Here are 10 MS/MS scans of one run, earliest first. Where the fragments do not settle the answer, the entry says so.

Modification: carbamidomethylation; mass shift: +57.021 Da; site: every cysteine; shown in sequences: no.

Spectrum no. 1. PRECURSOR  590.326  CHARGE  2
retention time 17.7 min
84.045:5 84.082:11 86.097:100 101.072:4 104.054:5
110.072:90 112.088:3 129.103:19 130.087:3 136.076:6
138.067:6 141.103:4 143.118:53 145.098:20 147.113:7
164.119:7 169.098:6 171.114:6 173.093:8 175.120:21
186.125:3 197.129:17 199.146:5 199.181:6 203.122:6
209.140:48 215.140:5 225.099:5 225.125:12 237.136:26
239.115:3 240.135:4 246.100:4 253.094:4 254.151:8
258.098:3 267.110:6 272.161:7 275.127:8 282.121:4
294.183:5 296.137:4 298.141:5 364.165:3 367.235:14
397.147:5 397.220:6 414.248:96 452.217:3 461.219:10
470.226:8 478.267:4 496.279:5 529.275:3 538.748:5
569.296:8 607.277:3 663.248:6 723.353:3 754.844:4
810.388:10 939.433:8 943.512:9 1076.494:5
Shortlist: no reliable match

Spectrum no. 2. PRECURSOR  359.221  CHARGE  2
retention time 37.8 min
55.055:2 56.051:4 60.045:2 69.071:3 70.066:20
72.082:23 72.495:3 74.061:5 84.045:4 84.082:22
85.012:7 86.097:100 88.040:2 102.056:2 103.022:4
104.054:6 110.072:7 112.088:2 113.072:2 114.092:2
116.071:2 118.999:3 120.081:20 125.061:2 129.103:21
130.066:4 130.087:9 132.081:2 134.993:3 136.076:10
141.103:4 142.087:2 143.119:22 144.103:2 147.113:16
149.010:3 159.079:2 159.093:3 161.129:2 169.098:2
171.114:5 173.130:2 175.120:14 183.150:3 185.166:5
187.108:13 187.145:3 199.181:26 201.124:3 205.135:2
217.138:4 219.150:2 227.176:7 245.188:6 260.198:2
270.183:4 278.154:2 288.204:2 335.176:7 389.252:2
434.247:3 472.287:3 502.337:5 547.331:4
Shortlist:
  GLLVGMK, 85%
  none of these, 15%
Modifications: none | Calculated monoisotopic mass: 716.4255 Da | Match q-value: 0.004
Peaks accounted for:
55.055:2 [n/a] 56.051:4 [n/a] 60.045:2 [n/a] 69.071:3 [n/a] 70.066:20 [n/a]
72.082:23 [immonium V] 72.495:3 [n/a] 74.061:5 [n/a] 84.045:4 [n/a] 84.082:22 [immonium K-NH3]
85.012:7 [n/a] 86.097:100 [immonium L/I] 88.040:2 [n/a] 102.056:2 [n/a] 103.022:4 [n/a]
104.054:6 [immonium M] 110.072:7 [n/a] 112.088:2 [n/a] 113.072:2 [n/a] 114.092:2 [n/a]
116.071:2 [n/a] 118.999:3 [n/a] 120.081:20 [n/a] 125.061:2 [n/a] 129.103:21 [y1-H2O]
130.066:4 [n/a] 130.087:9 [y1-NH3] 132.081:2 [n/a] 134.993:3 [n/a] 136.076:10 [n/a]
141.103:4 [n/a] 142.087:2 [n/a] 143.119:22 [a2] 144.103:2 [n/a] 147.113:16 [y1]
149.010:3 [n/a] 159.079:2 [n/a] 159.093:3 [n/a] 161.129:2 [n/a] 169.098:2 [n/a]
171.114:5 [b2] 173.130:2 [n/a] 175.120:14 [n/a] 183.150:3 [n/a] 185.166:5 [n/a]
187.108:13 [n/a] 187.145:3 [n/a] 199.181:26 [int. LL-CO] 201.124:3 [n/a] 205.135:2 [n/a]
217.138:4 [n/a] 219.150:2 [n/a] 227.176:7 [int. LL] 245.188:6 [n/a] 260.198:2 [n/a]
270.183:4 [int. LVG] 278.154:2 [y2] 288.204:2 [n/a] 335.176:7 [y3] 389.252:2 [n/a]
434.247:3 [y4] 472.287:3 [n/a] 502.337:5 [n/a] 547.331:4 [y5]

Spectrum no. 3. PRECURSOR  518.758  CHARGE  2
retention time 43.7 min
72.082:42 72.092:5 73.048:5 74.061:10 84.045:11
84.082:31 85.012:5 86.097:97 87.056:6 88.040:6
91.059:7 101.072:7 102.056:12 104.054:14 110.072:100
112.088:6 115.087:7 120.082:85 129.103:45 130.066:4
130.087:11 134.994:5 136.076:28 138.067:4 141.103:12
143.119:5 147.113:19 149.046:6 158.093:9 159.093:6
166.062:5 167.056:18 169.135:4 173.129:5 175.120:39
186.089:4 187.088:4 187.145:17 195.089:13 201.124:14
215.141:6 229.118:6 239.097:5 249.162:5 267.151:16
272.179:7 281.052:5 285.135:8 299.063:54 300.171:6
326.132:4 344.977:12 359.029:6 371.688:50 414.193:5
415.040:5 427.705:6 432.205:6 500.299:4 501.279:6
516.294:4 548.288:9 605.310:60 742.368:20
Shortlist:
  FFHGMLER, 65%
  none of these, 35%
Peaks accounted for:
72.082:42 [n/a] 72.092:5 [n/a] 73.048:5 [n/a] 74.061:10 [n/a] 84.045:11 [immonium E-H2O]
84.082:31 [n/a] 85.012:5 [n/a] 86.097:97 [immonium L/I] 87.056:6 [n/a] 88.040:6 [n/a]
91.059:7 [n/a] 101.072:7 [n/a] 102.056:12 [immonium E] 104.054:14 [immonium M] 110.072:100 [immonium H]
112.088:6 [immonium R-NH3] 115.087:7 [n/a] 120.082:85 [immonium F] 129.103:45 [n/a] 130.066:4 [n/a]
130.087:11 [n/a] 134.994:5 [n/a] 136.076:28 [n/a] 138.067:4 [n/a] 141.103:12 [n/a]
143.119:5 [n/a] 147.113:19 [n/a] 149.046:6 [n/a] 158.093:9 [y1-NH3] 159.093:6 [n/a]
166.062:5 [n/a] 167.056:18 [n/a] 169.135:4 [n/a] 173.129:5 [n/a] 175.120:39 [y1]
186.089:4 [n/a] 187.088:4 [n/a] 187.145:17 [n/a] 195.089:13 [int. HG] 201.124:14 [n/a]
215.141:6 [n/a] 229.118:6 [n/a] 239.097:5 [n/a] 249.162:5 [n/a] 267.151:16 [a2]
272.179:7 [n/a] 281.052:5 [n/a] 285.135:8 [int. FH] 299.063:54 [n/a] 300.171:6 [n/a]
326.132:4 [int. HGM] 344.977:12 [n/a] 359.029:6 [n/a] 371.688:50 [y6(2+)] 414.193:5 [b3-H2O]
415.040:5 [n/a] 427.705:6 [n/a] 432.205:6 [b3] 500.299:4 [n/a] 501.279:6 [n/a]
516.294:4 [n/a] 548.288:9 [y4] 605.310:60 [y5] 742.368:20 [y6]

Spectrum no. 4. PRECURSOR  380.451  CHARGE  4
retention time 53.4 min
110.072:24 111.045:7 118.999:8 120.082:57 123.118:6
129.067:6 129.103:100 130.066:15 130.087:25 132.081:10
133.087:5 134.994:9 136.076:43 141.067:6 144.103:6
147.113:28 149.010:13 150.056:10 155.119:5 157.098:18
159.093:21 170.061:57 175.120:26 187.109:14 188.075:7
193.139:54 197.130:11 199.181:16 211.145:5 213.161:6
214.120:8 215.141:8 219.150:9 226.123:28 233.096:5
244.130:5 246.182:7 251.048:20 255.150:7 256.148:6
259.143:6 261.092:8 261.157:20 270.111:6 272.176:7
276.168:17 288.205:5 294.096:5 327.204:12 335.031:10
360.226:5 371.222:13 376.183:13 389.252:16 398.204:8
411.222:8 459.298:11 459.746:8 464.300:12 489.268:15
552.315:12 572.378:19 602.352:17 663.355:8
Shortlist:
  MEILNPHDKFFK, 50%
  MEIINPHDKFFK, 20%
  none of these, 30%
I/L variants: identical fragment masses.
Peaks accounted for for the first candidate:
110.072:24 [immonium H] 111.045:7 [n/a] 118.999:8 [n/a] 120.082:57 [immonium F] 123.118:6 [n/a]
129.067:6 [n/a] 129.103:100 [y1-H2O] 130.066:15 [n/a] 130.087:25 [y1-NH3] 132.081:10 [n/a]
133.087:5 [n/a] 134.994:9 [n/a] 136.076:43 [n/a] 141.067:6 [n/a] 144.103:6 [n/a]
147.113:28 [y1] 149.010:13 [n/a] 150.056:10 [n/a] 155.119:5 [n/a] 157.098:18 [n/a]
159.093:21 [n/a] 170.061:57 [n/a] 175.120:26 [n/a] 187.109:14 [n/a] 188.075:7 [n/a]
193.139:54 [n/a] 197.130:11 [n/a] 199.181:16 [n/a] 211.145:5 [n/a] 213.161:6 [n/a]
214.120:8 [n/a] 215.141:8 [n/a] 219.150:9 [n/a] 226.123:28 [n/a] 233.096:5 [a2]
244.130:5 [n/a] 246.182:7 [n/a] 251.048:20 [n/a] 255.150:7 [n/a] 256.148:6 [n/a]
259.143:6 [n/a] 261.092:8 [b2] 261.157:20 [n/a] 270.111:6 [n/a] 272.176:7 [n/a]
276.168:17 [y2-H2O] 288.205:5 [n/a] 294.096:5 [n/a] 327.204:12 [n/a] 335.031:10 [n/a]
360.226:5 [n/a] 371.222:13 [n/a] 376.183:13 [n/a] 389.252:16 [n/a] 398.204:8 [n/a]
411.222:8 [y6(2+)] 459.298:11 [n/a] 459.746:8 [y7(2+)] 464.300:12 [n/a] 489.268:15 [n/a]
552.315:12 [y4-NH3] 572.378:19 [n/a] 602.352:17 [n/a] 663.355:8 [n/a]

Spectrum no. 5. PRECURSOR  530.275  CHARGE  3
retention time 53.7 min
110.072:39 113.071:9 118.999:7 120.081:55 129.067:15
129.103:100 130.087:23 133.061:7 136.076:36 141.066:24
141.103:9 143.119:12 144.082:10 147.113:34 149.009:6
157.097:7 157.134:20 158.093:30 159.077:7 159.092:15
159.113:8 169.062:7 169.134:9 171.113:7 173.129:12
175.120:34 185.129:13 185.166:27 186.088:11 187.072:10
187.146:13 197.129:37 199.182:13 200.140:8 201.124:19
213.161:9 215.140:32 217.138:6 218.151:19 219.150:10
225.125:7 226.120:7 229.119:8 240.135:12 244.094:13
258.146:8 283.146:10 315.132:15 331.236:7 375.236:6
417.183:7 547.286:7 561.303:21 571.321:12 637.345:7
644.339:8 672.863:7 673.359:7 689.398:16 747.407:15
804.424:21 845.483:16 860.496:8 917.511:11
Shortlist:
  NANGDEKIGMDLIAK, 90%
Modifications: none | Calculated monoisotopic mass: 1587.7927 Da | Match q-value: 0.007 | Protein: Chaperonin GroEL (groEL, Q1PY41) | Protein's organism: Kuenenia stuttgartiensis
Peaks accounted for:
110.072:39 [n/a] 113.071:9 [n/a] 118.999:7 [n/a] 120.081:55 [n/a] 129.067:15 [n/a]
129.103:100 [y1-H2O] 130.087:23 [y1-NH3] 133.061:7 [n/a] 136.076:36 [n/a] 141.066:24 [n/a]
141.103:9 [n/a] 143.119:12 [n/a] 144.082:10 [n/a] 147.113:34 [y1] 149.009:6 [n/a]
157.097:7 [n/a] 157.134:20 [n/a] 158.093:30 [a2] 159.077:7 [n/a] 159.092:15 [n/a]
159.113:8 [n/a] 169.062:7 [b2-NH3] 169.134:9 [n/a] 171.113:7 [n/a] 173.129:12 [n/a]
175.120:34 [n/a] 185.129:13 [n/a] 185.166:27 [n/a] 186.088:11 [b2] 187.072:10 [n/a]
187.146:13 [n/a] 197.129:37 [n/a] 199.182:13 [n/a] 200.140:8 [y2-H2O] 201.124:19 [y2-NH3]
213.161:9 [n/a] 215.140:32 [n/a] 217.138:6 [n/a] 218.151:19 [y2] 219.150:10 [n/a]
225.125:7 [n/a] 226.120:7 [n/a] 229.119:8 [n/a] 240.135:12 [n/a] 244.094:13 [n/a]
258.146:8 [n/a] 283.146:10 [n/a] 315.132:15 [n/a] 331.236:7 [y3] 375.236:6 [n/a]
417.183:7 [n/a] 547.286:7 [n/a] 561.303:21 [n/a] 571.321:12 [n/a] 637.345:7 [n/a]
644.339:8 [n/a] 672.863:7 [n/a] 673.359:7 [y6-NH3] 689.398:16 [n/a] 747.407:15 [y7]
804.424:21 [n/a] 845.483:16 [n/a] 860.496:8 [y8] 917.511:11 [n/a]
Another precursor seems to contribute: EIADQLIDKGEVTR (3+, m/z 529.62): y1 at 175.120; y3 at 375.236; y5 at 561.303; y6 at 689.398; y7 at 804.424; y8 at 917.511

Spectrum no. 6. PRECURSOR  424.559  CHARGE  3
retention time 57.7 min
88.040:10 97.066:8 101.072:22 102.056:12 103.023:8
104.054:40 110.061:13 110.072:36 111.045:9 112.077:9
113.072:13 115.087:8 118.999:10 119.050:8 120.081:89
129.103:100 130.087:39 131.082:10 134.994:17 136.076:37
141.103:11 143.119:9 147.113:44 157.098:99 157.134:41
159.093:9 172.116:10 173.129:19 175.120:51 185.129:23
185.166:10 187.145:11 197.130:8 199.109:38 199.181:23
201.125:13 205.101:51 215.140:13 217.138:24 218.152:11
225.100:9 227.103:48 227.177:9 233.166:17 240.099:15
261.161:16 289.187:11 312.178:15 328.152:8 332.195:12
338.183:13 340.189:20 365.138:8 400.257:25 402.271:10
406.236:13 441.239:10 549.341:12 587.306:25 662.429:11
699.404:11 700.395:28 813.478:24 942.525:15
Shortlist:
  TMPELLFQHR, 90%
Modifications: none | Calculated monoisotopic mass: 1270.6492 Da | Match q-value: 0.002
Peaks accounted for:
88.040:10 [n/a] 97.066:8 [n/a] 101.072:22 [immonium Q] 102.056:12 [immonium E] 103.023:8 [n/a]
104.054:40 [immonium M] 110.061:13 [n/a] 110.072:36 [immonium H] 111.045:9 [n/a] 112.077:9 [n/a]
113.072:13 [n/a] 115.087:8 [n/a] 118.999:10 [n/a] 119.050:8 [n/a] 120.081:89 [immonium F]
129.103:100 [n/a] 130.087:39 [n/a] 131.082:10 [n/a] 134.994:17 [n/a] 136.076:37 [n/a]
141.103:11 [n/a] 143.119:9 [n/a] 147.113:44 [n/a] 157.098:99 [n/a] 157.134:41 [n/a]
159.093:9 [n/a] 172.116:10 [n/a] 173.129:19 [n/a] 175.120:51 [y1] 185.129:23 [n/a]
185.166:10 [n/a] 187.145:11 [n/a] 197.130:8 [n/a] 199.109:38 [n/a] 199.181:23 [n/a]
201.125:13 [n/a] 205.101:51 [a2] 215.140:13 [n/a] 217.138:24 [n/a] 218.152:11 [n/a]
225.100:9 [n/a] 227.103:48 [n/a] 227.177:9 [n/a] 233.166:17 [n/a] 240.099:15 [n/a]
261.161:16 [n/a] 289.187:11 [n/a] 312.178:15 [y2] 328.152:8 [n/a] 332.195:12 [n/a]
338.183:13 [n/a] 340.189:20 [int. PEL] 365.138:8 [n/a] 400.257:25 [n/a] 402.271:10 [n/a]
406.236:13 [n/a] 441.239:10 [n/a] 549.341:12 [n/a] 587.306:25 [y4] 662.429:11 [n/a]
699.404:11 [n/a] 700.395:28 [y5] 813.478:24 [y6] 942.525:15 [y7]

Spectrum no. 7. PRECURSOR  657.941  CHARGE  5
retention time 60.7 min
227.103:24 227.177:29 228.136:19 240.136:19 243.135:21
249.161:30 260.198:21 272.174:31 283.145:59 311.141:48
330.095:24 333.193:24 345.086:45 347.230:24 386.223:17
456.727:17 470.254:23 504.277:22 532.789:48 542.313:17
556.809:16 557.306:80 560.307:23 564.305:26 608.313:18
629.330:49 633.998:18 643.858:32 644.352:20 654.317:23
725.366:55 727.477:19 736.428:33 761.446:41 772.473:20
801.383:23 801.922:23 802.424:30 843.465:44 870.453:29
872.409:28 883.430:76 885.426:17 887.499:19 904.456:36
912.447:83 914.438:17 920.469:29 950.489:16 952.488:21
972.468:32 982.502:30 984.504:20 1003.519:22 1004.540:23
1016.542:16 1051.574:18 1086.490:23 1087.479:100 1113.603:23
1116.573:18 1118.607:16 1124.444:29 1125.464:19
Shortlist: unassigned

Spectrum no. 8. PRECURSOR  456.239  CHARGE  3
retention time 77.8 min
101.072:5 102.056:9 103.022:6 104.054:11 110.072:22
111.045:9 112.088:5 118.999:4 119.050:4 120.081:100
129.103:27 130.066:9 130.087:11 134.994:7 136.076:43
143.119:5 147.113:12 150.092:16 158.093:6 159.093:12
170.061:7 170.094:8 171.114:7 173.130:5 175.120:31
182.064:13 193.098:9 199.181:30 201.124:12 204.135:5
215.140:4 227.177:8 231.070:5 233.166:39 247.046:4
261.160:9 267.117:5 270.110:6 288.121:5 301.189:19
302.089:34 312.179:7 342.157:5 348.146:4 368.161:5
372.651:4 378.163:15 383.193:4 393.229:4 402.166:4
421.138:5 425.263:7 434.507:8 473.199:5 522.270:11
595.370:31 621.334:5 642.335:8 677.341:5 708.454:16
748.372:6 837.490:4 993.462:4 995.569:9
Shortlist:
  LLFGYMFGHPGK, 90%
Modifications: none | Calculated monoisotopic mass: 1365.6904 Da | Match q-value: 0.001 | Protein: 1,4-alpha-glucan branching enzyme GlgB (glgB, Q1Q1D9) | Protein's organism: Kuenenia stuttgartiensis
Peaks accounted for:
101.072:5 [n/a] 102.056:9 [n/a] 103.022:6 [n/a] 104.054:11 [immonium M] 110.072:22 [immonium H]
111.045:9 [n/a] 112.088:5 [n/a] 118.999:4 [n/a] 119.050:4 [n/a] 120.081:100 [immonium F]
129.103:27 [y1-H2O] 130.066:9 [n/a] 130.087:11 [y1-NH3] 134.994:7 [n/a] 136.076:43 [immonium Y]
143.119:5 [n/a] 147.113:12 [y1] 150.092:16 [n/a] 158.093:6 [n/a] 159.093:12 [n/a]
170.061:7 [n/a] 170.094:8 [n/a] 171.114:7 [n/a] 173.130:5 [n/a] 175.120:31 [n/a]
182.064:13 [n/a] 193.098:9 [n/a] 199.181:30 [a2] 201.124:12 [n/a] 204.135:5 [y2]
215.140:4 [n/a] 227.177:8 [b2] 231.070:5 [n/a] 233.166:39 [n/a] 247.046:4 [n/a]
261.160:9 [n/a] 267.117:5 [n/a] 270.110:6 [n/a] 288.121:5 [n/a] 301.189:19 [y3]
302.089:34 [n/a] 312.179:7 [n/a] 342.157:5 [int. FGH] 348.146:4 [n/a] 368.161:5 [int. FGY]
372.651:4 [n/a] 378.163:15 [n/a] 383.193:4 [n/a] 393.229:4 [n/a] 402.166:4 [n/a]
421.138:5 [n/a] 425.263:7 [n/a] 434.507:8 [n/a] 473.199:5 [int. MFGH] 522.270:11 [n/a]
595.370:31 [n/a] 621.334:5 [n/a] 642.335:8 [y6] 677.341:5 [n/a] 708.454:16 [n/a]
748.372:6 [n/a] 837.490:4 [n/a] 993.462:4 [y9] 995.569:9 [n/a]

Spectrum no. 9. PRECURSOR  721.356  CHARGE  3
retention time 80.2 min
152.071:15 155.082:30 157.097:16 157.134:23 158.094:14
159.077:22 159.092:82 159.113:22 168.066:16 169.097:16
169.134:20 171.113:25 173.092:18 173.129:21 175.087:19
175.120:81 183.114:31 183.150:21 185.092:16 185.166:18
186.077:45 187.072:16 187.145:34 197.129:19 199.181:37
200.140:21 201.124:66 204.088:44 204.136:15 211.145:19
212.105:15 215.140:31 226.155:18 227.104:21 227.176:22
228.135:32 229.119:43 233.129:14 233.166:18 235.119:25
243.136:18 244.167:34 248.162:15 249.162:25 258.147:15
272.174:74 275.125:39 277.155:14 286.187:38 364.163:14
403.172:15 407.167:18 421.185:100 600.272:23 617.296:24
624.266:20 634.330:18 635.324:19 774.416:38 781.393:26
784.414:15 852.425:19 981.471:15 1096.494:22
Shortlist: no peptide assigned

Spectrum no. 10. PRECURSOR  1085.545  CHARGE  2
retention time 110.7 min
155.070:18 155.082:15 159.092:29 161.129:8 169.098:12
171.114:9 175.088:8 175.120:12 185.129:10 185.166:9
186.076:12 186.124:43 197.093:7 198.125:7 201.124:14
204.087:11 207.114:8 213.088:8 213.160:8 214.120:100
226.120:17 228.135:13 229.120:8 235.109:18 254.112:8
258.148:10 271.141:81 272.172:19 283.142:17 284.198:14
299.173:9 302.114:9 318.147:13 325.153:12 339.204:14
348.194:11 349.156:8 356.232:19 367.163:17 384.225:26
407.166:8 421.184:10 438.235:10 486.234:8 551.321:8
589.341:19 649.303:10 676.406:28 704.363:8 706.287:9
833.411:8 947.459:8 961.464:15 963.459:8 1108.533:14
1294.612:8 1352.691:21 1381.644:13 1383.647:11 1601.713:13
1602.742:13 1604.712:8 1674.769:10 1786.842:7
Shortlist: no confident match

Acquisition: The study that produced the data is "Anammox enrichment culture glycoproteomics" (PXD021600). Species in the dataset: Candidatus Kuenenia stuttgartensis and Candidatus Brocadia sapporoensis. Recorded for this sample: material: enrichment culture biomass. Proteins were subjected to digestion with trypsin. Setup: Q Exactive, HCD.